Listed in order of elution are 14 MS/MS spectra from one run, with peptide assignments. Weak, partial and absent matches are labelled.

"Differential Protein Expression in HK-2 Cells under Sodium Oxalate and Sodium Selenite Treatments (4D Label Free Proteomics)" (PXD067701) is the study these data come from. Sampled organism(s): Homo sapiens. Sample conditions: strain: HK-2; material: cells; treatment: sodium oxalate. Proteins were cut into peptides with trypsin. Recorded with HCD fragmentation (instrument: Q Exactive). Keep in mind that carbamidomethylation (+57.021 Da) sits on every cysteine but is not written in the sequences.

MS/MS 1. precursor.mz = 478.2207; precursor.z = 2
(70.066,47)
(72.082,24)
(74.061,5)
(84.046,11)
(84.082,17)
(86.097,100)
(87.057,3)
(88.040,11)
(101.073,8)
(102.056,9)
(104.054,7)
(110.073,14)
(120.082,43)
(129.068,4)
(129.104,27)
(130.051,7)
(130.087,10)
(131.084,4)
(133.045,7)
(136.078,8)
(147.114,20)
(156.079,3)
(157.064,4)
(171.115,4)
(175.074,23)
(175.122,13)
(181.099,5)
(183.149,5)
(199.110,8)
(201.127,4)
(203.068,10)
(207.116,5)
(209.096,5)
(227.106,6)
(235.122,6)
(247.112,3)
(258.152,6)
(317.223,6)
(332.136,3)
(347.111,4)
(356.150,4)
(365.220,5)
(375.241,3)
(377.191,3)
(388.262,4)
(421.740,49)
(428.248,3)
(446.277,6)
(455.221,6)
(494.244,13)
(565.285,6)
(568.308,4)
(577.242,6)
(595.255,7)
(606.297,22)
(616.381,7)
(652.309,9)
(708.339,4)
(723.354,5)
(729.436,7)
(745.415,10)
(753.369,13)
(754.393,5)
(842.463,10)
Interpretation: DSFCEGLK (confidence 0.50)
Peak assignments: y1 = 147.114, y3 = 317.223, y5 = 606.297, y6 = 753.369, y6^2 = 377.191, b2 = 203.068, y1-H2O = 129.104, y1-NH3 = 130.087, a1 = 88.040, a2 = 175.074, imm E-H2O = 84.046, imm K-NH3 = 84.082, imm L/I = 86.097, imm E = 102.056, imm F = 120.082, imm C(cam) = 133.045

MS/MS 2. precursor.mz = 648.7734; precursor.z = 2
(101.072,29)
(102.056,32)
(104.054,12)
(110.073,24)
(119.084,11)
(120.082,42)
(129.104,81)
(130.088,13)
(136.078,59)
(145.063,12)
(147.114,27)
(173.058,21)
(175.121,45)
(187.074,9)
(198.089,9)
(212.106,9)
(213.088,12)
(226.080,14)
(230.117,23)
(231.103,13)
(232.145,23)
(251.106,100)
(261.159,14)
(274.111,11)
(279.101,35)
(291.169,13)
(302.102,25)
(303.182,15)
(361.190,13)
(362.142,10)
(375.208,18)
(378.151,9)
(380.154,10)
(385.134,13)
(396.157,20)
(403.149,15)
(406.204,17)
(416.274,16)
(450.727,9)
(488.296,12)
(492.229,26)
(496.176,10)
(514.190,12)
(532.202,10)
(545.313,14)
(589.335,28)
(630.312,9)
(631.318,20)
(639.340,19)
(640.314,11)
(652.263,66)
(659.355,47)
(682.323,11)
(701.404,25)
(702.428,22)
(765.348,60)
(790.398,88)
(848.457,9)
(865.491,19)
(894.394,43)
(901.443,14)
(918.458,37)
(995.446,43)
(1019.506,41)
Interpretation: N(+0.98)GETELCMEGR (confidence 0.99)
Mods: deamidation on N1
Bond coverage: 9 of 10
Source protein: Activator of 90 kDa heat shock protein ATPase homolog 1 (AHSA1, O95433)
Residues: 295-305
Protein's organism: Homo sapiens
Peak assignments: y1 = 175.121, y2 = 232.145, y3 = 361.190, y4 = 492.229, y5 = 652.263, y6 = 765.348, y7 = 894.394, y8 = 995.446, b2 = 173.058, b3 = 302.102, b4 = 403.149, b5-H2O = 514.190, a2 = 145.063, imm E = 102.056, imm M = 104.054

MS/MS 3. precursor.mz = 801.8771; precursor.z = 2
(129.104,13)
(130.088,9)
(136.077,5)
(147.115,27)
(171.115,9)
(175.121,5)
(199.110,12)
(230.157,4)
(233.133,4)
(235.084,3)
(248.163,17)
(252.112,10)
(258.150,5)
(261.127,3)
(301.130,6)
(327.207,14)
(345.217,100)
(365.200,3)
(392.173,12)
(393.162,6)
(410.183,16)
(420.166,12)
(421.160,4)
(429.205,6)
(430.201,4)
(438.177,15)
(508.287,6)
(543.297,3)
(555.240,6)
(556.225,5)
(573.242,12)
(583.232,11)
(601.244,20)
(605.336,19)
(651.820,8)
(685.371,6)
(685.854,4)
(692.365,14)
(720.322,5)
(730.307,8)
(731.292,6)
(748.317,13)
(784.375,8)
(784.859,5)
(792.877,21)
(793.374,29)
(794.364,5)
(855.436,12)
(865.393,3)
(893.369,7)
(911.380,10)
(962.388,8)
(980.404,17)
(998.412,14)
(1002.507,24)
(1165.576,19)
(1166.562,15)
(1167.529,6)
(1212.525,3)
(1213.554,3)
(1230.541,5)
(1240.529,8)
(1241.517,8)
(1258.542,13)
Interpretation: EGNHYFYSPYPTK (confidence 0.99)
Mods: none
Bond coverage: 10 of 12
Source protein: Dolichyl-diphosphooligosaccharide--protein glycosyltransferase subunit 1 (RPN1, P04843)
Residues: 157-169
Protein's organism: Homo sapiens
Cleavage: one end was not made by the enzyme
Peak assignments: y1 = 147.115, y2 = 248.163, y3 = 345.217, y4 = 508.287, y5 = 605.336, y6 = 692.365, y7 = 855.436, y8 = 1002.507, y9 = 1165.576, y10^2 = 651.820, b4 = 438.177, b5 = 601.244, b6 = 748.317, b7 = 911.380, b8 = 998.412, b10 = 1258.542, y1-H2O = 129.104, y1-NH3 = 130.088, y3-H2O = 327.207, b4-H2O = 420.166, b5-H2O = 583.232, b6-H2O = 730.307, b6-NH3 = 731.292, b7-H2O = 893.369, b8-H2O = 980.404, b10-H2O = 1240.529, a4 = 410.183, a6 = 720.322, a10 = 1230.541, int PT-CO = 171.115, int PT = 199.110, int PY-CO = 233.133, int NH = 252.112, int PY = 261.127, imm Y = 136.077

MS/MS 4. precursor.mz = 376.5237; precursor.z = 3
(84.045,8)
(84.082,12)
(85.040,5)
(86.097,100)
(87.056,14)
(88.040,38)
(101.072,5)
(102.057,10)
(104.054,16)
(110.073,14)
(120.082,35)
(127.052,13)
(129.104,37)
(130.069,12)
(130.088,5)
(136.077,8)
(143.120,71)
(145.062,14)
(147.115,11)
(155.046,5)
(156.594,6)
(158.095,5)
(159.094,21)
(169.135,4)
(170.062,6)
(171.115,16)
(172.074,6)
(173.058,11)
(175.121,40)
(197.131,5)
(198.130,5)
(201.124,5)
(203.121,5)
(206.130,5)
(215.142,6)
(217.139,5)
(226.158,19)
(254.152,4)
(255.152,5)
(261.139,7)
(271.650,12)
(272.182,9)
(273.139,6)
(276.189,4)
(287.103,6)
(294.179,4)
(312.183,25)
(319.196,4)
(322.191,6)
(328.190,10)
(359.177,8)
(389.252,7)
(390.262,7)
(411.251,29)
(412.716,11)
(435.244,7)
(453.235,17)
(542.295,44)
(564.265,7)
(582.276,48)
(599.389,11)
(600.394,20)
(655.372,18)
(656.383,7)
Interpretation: DGNWLMVHR (confidence 0.99)
Mods: none
Bond coverage: 7 of 8
Source protein: Copine-3 (CPNE3, O75131)
Residues: 171-179
Protein's organism: Homo sapiens
Cleavage: one end was not made by the enzyme
Peak assignments: y1 = 175.121, y2 = 312.183, y2^2 = 156.594, y3 = 411.251, y3^2 = 206.130, y4 = 542.295, y4^2 = 271.650, y5 = 655.372, y5^2 = 328.190, b2 = 173.058, b3 = 287.103, y1-NH3 = 158.095, y6-NH3^2 = 412.716, b2-H2O = 155.046, a1 = 88.040, a2 = 145.062, int GN = 172.074, imm L/I = 86.097, imm N = 87.056, imm M = 104.054, imm H = 110.073, imm W = 159.094

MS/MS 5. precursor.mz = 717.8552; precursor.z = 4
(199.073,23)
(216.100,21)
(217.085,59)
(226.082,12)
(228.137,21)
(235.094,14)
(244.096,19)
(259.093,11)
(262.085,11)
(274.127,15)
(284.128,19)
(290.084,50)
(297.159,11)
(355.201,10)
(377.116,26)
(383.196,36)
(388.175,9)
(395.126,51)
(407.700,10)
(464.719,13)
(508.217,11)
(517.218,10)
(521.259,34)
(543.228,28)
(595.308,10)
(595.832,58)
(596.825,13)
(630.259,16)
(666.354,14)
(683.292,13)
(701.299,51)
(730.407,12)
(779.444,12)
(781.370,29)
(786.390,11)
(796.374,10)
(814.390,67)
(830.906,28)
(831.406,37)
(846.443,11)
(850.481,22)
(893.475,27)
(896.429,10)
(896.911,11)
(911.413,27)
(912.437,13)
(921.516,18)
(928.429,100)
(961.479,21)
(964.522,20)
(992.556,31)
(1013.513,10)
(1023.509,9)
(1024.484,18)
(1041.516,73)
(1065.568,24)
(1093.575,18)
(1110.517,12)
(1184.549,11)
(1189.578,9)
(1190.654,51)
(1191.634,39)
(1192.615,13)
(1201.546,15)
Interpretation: no peptide assigned

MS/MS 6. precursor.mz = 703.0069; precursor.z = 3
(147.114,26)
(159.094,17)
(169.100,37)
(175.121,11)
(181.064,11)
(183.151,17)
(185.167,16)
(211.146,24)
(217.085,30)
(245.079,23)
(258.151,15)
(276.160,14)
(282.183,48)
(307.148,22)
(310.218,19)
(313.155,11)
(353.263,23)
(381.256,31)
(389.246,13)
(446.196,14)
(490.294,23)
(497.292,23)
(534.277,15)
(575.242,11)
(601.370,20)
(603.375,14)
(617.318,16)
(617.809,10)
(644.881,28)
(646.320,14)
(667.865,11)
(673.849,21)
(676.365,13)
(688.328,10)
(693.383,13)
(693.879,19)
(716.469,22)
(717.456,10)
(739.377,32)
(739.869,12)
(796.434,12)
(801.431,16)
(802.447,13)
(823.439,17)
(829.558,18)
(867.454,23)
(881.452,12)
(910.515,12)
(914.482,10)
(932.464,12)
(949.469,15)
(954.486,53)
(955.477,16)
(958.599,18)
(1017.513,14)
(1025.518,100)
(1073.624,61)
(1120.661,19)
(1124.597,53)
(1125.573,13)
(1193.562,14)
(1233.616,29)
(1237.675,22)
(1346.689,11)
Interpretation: DETGNLMISEGHFASETIR (confidence 0.90)
Mods: none
Bond coverage: 10 of 18
Source protein: Spectrin alpha chain, non-erythrocytic 1 (SPTAN1, Q13813)
Residues: 103-121
Protein's organism: Homo sapiens
Cleavage: one end was not made by the enzyme
Peak assignments: y1 = 175.121, y3 = 389.246, y6 = 676.365, y7 = 823.439, y9 = 1017.513, y11 = 1233.616, y12 = 1346.689, y12^2 = 673.849, y13^2 = 739.377, y16^2 = 881.452, b2 = 245.079, a2 = 217.085

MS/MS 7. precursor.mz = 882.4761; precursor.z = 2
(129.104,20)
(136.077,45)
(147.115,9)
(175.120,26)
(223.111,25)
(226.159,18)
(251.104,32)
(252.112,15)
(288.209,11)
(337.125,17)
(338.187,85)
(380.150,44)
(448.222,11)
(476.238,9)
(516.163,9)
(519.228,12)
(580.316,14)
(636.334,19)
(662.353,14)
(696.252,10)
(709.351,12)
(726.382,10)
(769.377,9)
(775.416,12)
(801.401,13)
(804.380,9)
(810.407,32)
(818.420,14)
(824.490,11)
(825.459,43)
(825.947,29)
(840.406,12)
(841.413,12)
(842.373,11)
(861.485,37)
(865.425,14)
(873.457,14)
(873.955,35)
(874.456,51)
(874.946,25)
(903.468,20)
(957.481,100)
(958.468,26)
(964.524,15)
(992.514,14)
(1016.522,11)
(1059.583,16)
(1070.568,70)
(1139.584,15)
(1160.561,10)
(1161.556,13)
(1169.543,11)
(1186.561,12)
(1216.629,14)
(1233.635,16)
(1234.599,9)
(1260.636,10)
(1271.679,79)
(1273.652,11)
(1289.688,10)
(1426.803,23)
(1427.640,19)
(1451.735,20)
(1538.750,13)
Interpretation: KPSPSQFMPLVVDYR (confidence 0.99)
Mods: none
Bond coverage: 8 of 14
Source protein: Polyribonucleotide nucleotidyltransferase 1, mitochondrial (PNPT1, Q8TCS8)
Residues: 89-103
Protein's organism: Homo sapiens
Cleavage: one end was not made by the enzyme
Peak assignments: y1 = 175.120, y2 = 338.187, y7 = 861.485, y8 = 992.514, y9 = 1139.584, y12 = 1451.735, y12^2 = 726.382, y13 = 1538.750, y14^2 = 818.420, b2 = 226.159, precursor-H2O^2 = 873.457, precursor-NH3^2 = 873.955, imm Y = 136.077, precursor-NH3^2+i = 874.456

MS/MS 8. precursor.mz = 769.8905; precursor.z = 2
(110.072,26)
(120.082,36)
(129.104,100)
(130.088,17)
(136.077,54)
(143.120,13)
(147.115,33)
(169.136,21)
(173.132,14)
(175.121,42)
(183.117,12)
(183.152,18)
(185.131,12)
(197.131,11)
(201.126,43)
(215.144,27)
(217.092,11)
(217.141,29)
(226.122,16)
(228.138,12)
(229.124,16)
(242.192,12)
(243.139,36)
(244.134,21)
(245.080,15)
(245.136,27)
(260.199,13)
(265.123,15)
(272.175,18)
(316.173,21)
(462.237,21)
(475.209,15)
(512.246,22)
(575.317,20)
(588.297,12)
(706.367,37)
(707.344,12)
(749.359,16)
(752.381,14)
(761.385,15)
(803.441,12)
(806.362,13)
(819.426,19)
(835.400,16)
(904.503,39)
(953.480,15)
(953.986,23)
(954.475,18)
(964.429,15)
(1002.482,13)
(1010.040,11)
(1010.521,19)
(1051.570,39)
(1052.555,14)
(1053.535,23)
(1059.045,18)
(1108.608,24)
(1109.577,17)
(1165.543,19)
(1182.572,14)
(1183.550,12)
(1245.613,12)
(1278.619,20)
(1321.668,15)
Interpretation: DEDKFTEILCLR (confidence 0.85)
Mods: only the fixed ones
Bond coverage: 5 of 11
Source protein: Annexin A3 (ANXA3, P12429)
Residues: 193-204
Protein's organism: Homo sapiens
Cleavage: one end was not made by the enzyme
Peak assignments: y1 = 175.121, y6 = 803.441, y7 = 904.503, y8 = 1051.570, b2 = 245.080, precursor-NH3^2 = 761.385, imm F = 120.082

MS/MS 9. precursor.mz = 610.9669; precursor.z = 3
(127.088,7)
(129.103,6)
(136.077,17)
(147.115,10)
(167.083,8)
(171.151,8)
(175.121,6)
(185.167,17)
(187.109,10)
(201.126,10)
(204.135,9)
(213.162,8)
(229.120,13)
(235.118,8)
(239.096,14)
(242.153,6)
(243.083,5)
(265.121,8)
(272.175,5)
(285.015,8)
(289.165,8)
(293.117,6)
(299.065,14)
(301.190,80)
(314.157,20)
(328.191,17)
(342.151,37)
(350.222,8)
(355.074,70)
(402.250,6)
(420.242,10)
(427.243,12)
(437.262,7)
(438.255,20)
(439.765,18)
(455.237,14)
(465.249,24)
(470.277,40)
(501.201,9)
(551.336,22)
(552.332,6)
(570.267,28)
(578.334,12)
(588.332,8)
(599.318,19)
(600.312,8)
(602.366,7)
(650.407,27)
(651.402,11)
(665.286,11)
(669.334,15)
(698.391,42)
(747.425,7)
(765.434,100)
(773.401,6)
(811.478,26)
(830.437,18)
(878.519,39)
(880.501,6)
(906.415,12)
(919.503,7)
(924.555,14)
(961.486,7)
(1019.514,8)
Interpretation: DAENAIQQMGGQWLGGR (confidence 0.90)
Mods: none
Bond coverage: 7 of 16
Source protein: Cytotoxic granule associated RNA binding protein TIA1 (TIA1, P31483)
Residues: 159-175
Protein's organism: Homo sapiens
Cleavage: one end was not made by the enzyme
Peak assignments: y1 = 175.121, y3 = 289.165, y4 = 402.250, y5 = 588.332, y8 = 830.437, y9 = 961.486, b5 = 501.201

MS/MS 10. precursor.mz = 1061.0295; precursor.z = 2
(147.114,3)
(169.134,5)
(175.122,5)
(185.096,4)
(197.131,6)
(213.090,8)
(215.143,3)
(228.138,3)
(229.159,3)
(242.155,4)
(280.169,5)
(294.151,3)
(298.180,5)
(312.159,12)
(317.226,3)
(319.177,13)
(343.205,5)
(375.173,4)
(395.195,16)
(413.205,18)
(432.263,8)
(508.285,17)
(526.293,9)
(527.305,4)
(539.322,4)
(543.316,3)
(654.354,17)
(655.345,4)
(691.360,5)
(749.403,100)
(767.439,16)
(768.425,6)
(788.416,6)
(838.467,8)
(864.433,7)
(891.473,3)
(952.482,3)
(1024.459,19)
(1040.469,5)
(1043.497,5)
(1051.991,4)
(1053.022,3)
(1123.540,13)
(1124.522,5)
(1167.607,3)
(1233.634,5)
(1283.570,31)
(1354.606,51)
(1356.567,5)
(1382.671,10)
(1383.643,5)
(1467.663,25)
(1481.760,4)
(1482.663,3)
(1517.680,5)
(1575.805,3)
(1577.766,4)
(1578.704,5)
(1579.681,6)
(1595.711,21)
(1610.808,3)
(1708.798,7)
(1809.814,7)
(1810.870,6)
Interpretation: DPVTLQLACVCDPGYIGSR (confidence 0.99)
Mods: only the fixed ones
Bond coverage: 14 of 18
Source protein: Laminin subunit beta-1 (LAMB1, P07942)
Residues: 936-954
Protein's organism: Homo sapiens
Cleavage: one end was not made by the enzyme
Peak assignments: y1 = 175.122, y3 = 319.177, y4 = 432.263, y7 = 749.403, y8 = 864.433, y9 = 1024.459, y10 = 1123.540, y11 = 1283.570, y12 = 1354.606, y13 = 1467.663, y15 = 1708.798, b2 = 213.090, b3 = 312.159, b4 = 413.205, b5 = 526.293, b6 = 654.354, b7 = 767.439, b8 = 838.467, y14-H2O = 1577.766, y14-NH3 = 1578.704, b3-H2O = 294.151, b4-H2O = 395.195, b5-H2O = 508.285, a2 = 185.096, int PV-CO = 169.134, int PV = 197.131, int TL = 215.143, int PVT-H2O = 280.169, int PVT = 298.180, int PVTLQ = 539.322

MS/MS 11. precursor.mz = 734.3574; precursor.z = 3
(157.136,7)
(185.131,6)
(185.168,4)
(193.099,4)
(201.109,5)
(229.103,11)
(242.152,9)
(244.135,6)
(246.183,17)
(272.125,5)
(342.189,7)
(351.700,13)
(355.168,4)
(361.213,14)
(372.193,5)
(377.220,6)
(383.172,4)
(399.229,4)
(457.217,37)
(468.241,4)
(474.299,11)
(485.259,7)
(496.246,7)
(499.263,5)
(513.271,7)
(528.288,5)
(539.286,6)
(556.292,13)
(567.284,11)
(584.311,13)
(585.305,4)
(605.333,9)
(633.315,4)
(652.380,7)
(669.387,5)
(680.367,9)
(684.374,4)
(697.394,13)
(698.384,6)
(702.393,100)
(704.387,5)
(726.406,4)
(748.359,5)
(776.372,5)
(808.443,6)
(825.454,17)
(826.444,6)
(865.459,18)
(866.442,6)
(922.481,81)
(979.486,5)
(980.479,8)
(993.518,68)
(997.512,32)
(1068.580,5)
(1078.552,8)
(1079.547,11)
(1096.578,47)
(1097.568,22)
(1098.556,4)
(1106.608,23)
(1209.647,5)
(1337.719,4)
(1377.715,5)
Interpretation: none found

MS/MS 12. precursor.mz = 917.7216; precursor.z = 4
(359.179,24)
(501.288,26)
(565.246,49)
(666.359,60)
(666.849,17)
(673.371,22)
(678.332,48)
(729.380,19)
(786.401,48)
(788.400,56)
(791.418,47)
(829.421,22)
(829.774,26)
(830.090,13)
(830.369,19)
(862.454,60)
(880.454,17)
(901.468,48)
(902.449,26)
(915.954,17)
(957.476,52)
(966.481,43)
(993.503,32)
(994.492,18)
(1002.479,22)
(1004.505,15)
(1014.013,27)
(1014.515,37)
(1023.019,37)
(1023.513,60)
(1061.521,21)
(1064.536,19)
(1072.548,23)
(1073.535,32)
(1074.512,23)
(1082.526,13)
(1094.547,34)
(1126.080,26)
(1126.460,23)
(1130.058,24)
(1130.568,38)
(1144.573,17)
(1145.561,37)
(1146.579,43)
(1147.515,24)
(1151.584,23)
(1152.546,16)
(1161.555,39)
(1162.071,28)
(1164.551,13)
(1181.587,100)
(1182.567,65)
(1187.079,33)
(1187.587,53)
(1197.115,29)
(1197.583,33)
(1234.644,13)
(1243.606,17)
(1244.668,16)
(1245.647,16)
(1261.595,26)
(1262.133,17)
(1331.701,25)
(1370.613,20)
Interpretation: VEEEHTNAIGTLHGGLTATLVDNISTMALLCTER picked at isotope +1 (confidence 0.85)
Mods: only the fixed ones
Bond coverage: 13 of 33
Source protein: Acyl-coenzyme A thioesterase 13 (ACOT13, Q9NPJ3)
Residues: 44-77
Protein's organism: Homo sapiens
Peak assignments: y4 = 565.246, y5 = 678.332, y6 = 791.418, y7 = 862.454, y8 = 993.503, y9 = 1094.547, y10 = 1181.587, b18^2 = 915.954, b19^2 = 966.481, b20^2 = 1023.019, b21^2 = 1072.548, b22^2 = 1130.058, b23^2 = 1187.079, b24^2 = 1243.606, b24^3 = 829.421, y10-NH3 = 1164.551, b19-H2O^2 = 957.476, b20-H2O^2 = 1014.013, b20-NH3^2 = 1014.515, b24-H2O^2 = 1234.644, b20^2+i = 1023.513, b22^2+i = 1130.568, b23^2+i = 1187.587

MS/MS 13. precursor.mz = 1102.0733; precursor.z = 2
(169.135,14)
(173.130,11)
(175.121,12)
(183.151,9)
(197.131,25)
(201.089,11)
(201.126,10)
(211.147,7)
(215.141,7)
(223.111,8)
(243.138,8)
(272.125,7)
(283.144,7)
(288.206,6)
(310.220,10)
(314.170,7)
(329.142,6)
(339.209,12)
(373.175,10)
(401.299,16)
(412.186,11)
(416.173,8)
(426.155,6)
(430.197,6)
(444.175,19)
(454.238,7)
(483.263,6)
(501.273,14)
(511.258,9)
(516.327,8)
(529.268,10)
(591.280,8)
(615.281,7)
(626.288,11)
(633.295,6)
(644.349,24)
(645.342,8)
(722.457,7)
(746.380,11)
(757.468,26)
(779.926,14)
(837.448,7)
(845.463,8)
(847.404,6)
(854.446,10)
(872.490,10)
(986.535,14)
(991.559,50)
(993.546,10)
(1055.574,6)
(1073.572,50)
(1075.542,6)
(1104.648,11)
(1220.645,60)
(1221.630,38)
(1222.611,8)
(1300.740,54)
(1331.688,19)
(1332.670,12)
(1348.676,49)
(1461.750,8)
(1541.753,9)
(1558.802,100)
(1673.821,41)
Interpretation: VSCRELGRPDCDGWLLLR picked at isotope +1 (confidence 0.15) / EAEKAAQTAERLDQDINATK picked at isotope +1 (confidence 0.15)
Peak assignments (best match): y1 = 175.121, y2 = 288.206, y6 = 757.468, y7 = 872.490

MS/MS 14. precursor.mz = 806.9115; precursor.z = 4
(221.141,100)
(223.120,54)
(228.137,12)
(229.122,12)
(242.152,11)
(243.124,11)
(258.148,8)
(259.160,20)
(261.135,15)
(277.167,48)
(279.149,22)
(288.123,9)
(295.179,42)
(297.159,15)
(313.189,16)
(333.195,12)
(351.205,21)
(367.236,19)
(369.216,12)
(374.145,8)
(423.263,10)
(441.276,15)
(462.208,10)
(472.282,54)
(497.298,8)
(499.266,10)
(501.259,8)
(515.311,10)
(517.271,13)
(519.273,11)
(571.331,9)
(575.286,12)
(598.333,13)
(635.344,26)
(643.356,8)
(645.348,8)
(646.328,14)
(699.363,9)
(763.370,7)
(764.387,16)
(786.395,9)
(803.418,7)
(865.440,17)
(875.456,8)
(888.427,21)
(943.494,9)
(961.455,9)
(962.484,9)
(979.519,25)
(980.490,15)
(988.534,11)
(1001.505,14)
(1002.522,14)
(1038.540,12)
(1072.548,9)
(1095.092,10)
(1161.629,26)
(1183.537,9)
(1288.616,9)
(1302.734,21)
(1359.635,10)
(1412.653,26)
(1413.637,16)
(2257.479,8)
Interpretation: AFAGDIANQLATDAVQILGGN(+0.98)GFNTEYPVEK (confidence 0.85) / AFAGDIANQLATDAVQILGGNGFN(+0.98)TEYPVEK (confidence 0.05)
Mods: deamidation on N21
Bond coverage: 14 of 30
Source protein: Medium-chain specific acyl-CoA dehydrogenase, mitochondrial (ACADM, P11310)
Residues: 359-389
Protein's organism: Homo sapiens
Peak assignments (best match): y4 = 472.282, y5 = 635.344, y6 = 764.387, y7 = 865.440, y13 = 1412.653, y14^2 = 763.370, b5 = 462.208, b6 = 575.286, b7 = 646.328, b9 = 888.427, b10 = 1001.505, b11 = 1072.548, b13 = 1288.616, b14 = 1359.635, y2-H2O = 258.148, y8-H2O = 961.455, int LGG = 228.137, int ATD = 288.123, int QLA = 313.189